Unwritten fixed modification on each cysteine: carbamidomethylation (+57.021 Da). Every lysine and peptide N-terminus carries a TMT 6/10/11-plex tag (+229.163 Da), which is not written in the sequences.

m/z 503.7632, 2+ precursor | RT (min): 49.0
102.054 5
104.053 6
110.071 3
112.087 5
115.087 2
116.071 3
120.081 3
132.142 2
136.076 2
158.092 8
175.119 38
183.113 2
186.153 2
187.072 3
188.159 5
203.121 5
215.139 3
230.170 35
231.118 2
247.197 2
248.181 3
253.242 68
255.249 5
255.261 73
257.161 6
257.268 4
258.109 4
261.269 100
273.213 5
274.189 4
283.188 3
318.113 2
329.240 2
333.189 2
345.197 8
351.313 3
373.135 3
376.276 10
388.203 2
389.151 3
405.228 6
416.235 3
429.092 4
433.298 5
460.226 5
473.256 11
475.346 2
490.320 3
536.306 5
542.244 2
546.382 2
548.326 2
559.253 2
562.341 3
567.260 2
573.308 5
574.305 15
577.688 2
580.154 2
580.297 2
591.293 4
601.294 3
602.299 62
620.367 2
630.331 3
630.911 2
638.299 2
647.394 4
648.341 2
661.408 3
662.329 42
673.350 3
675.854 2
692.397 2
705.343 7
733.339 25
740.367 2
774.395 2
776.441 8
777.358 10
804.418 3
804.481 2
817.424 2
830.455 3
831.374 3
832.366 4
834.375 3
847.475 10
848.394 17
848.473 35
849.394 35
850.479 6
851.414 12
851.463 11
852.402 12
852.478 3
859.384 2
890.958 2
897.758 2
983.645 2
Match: DAGEMVR - very high, 99%
Elemental formula: C38[13C]4H72N11[15N]O14S | Intensity explained: 34% | Bond coverage: 6 of 6 | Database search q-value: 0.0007 | Taxon: Mytilus galloprovincialis | Measured neutral mass: 1005.512 Da | Order not fixed by the main ion series: none
Assigned peaks: 102.054: immonium E; 104.053: immonium M; 112.087: immonium R-NH3; 158.092: y1-NH3; 175.119: y1; 230.170: tag ion; 257.161: y2-NH3; 258.109: AGE internal; 274.189: y2; 318.113: GEM internal; 345.197: b1; 388.203: y3-NH3; 389.151: AGEM internal; 405.228: y3; 416.235: b2; 473.256: b3; 574.305: a4; 591.293: y5; 602.299: b4; 662.329: y6; 705.343: a5; 733.339: b5

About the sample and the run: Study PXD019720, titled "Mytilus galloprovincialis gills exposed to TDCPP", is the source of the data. The biological material was derived from Mytilus galloprovincialis. Digestion of the proteins employed trypsin. The data come from LTQ Orbitrap Elite.